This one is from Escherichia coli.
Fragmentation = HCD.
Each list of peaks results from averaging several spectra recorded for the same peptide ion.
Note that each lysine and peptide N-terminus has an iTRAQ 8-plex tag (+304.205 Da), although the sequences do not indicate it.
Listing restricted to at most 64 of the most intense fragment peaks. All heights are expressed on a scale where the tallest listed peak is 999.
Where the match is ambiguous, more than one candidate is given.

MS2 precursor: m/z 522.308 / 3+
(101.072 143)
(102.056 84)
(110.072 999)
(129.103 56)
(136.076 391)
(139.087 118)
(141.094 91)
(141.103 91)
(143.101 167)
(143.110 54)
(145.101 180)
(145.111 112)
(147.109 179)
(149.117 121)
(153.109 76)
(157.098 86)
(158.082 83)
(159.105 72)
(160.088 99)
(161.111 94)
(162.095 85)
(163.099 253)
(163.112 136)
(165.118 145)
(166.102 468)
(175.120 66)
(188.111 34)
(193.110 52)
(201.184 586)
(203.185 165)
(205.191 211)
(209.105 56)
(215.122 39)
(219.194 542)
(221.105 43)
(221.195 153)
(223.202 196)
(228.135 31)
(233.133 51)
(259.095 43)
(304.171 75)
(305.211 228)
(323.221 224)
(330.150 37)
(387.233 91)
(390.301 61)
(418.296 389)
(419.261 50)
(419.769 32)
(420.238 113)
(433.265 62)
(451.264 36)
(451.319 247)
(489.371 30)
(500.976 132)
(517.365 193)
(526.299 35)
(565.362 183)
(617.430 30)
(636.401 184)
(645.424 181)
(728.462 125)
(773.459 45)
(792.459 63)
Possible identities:
1. IVQM(+15.99)HANK: confident, 99%
PTMs: oxidation on M4
Chemical formula: C54[13C]14H117N19[15N]2O18S
Backbone bonds with an ion: 7 of 7
Taxon: Escherichia coli
Residues whose order the peaks leave open: none
Peaks accounted for: immonium Q at 101.072; immonium H at 110.072; tag ion at 305.211; y(4)++ at 387.233; a(1) at 390.301; b(1) at 418.296; y(1) at 451.319; a(2) at 489.371; precursor-CH4SO+++ at 500.976; b(2) at 517.365; y(2) at 565.362; a(3) at 617.430; y(3) at 636.401; b(3) at 645.424; b(4)-CH4SO at 728.462; y(4) at 773.459; b(4) at 792.459